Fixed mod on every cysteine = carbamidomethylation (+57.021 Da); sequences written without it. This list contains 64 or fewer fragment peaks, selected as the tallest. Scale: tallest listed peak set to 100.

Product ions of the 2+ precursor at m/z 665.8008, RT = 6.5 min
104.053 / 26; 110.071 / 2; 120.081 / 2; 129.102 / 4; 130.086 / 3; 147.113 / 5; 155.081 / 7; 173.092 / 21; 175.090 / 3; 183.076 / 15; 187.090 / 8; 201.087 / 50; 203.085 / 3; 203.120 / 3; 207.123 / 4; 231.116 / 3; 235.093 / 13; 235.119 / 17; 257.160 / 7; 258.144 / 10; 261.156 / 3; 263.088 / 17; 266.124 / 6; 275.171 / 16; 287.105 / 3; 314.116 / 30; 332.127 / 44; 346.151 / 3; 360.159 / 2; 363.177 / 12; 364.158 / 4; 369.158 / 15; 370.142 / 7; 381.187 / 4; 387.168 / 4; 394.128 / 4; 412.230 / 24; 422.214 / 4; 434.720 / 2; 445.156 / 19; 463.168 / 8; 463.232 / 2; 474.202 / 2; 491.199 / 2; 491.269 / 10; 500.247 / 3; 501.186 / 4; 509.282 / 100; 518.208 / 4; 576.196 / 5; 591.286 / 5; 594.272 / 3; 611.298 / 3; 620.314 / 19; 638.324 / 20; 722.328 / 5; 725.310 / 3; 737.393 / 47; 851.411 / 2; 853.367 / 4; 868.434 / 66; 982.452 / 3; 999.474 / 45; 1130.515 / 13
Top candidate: EAMMMVEPHQK
Confidence in the match: near certain
Alternatives: nothing close
Calculated mass: 1329.5879 Da; Matched intensity: 88%; Bond coverage: 9 of 10; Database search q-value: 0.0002
Fragment matches:
mz,ion
104.053,M immonium
110.071,H immonium
129.102,y1-H2O
130.086,y1-NH3
147.113,y1
173.092,a2
175.090,int AM-CO
183.076,b2-H2O
201.087,b2
203.085,int AM
203.120,int MV-CO
207.123,int PH-CO
231.116,int MV
235.093,int MM-CO
235.119,int PH
257.160,y2-H2O
258.144,y2-NH3
263.088,int MM
266.124,int HQ
275.171,y2
314.116,b3-H2O
332.127,b3
360.159,int MVE
363.177,int PHQ
394.128,int MMM
412.230,y3
434.720,y7++
445.156,b4-H2O
463.168,b4
463.232,int VEPH
491.199,int MMVE
491.269,y4-H2O
509.282,y4
576.196,b5-H2O
620.314,y5-H2O
638.324,y5
737.393,y6
851.411,y7-NH3
868.434,y7
982.452,y8-NH3
999.474,y8
1130.515,y9

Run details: Protein digestion was performed with trypsin. Recorded on Orbitrap Fusion Lumos.